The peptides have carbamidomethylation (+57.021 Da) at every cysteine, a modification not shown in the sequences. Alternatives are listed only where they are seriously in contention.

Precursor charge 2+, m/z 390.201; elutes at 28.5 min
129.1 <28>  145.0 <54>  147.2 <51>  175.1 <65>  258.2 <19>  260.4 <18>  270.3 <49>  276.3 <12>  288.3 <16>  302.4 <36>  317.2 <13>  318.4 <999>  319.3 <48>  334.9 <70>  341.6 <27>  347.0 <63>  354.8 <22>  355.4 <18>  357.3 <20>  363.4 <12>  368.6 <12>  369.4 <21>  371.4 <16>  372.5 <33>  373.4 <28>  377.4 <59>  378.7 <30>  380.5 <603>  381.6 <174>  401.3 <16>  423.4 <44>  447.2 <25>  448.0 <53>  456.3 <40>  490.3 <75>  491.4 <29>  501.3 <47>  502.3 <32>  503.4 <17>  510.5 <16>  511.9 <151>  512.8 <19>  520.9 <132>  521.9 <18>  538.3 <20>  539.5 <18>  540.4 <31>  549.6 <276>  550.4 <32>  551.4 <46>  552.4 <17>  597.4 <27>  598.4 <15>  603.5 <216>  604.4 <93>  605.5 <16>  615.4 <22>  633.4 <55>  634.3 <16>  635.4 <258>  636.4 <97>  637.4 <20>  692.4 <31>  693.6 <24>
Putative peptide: SGPDYLK [near certain, 99%]
Modifications: none
Chemical formula: C35H54N8O12
Explained intensity: 35%
Source protein: Intermembrane lipid transfer protein VPS13C (Vps13c, Q8BX70)
Protein positions: 1908-1914
Organism: Mus musculus
Stretches of unproven order: Y5-L6
Matched peaks:
145.0	b2
147.2	y1
318.4	y5++
357.3	b4
423.4	y3
538.3	y4
633.4	b6
634.3	b6 iso1
635.4	y5
636.4	y5 iso1
692.4	y6

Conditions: Species sampled: Mus musculus. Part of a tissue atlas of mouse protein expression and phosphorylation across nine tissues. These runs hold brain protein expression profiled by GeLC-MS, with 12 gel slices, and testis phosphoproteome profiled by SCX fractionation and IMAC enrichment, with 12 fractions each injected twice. Sample details: run type: fraction series; material: brain; extract: whole proteome, in-gel tryptic digest; fraction: 1. Peptides were produced with trypsin as the protease. Fragmentation: CID; instrument: LTQ Orbitrap. Expect fragment mass errors of up to 0.5 m/z.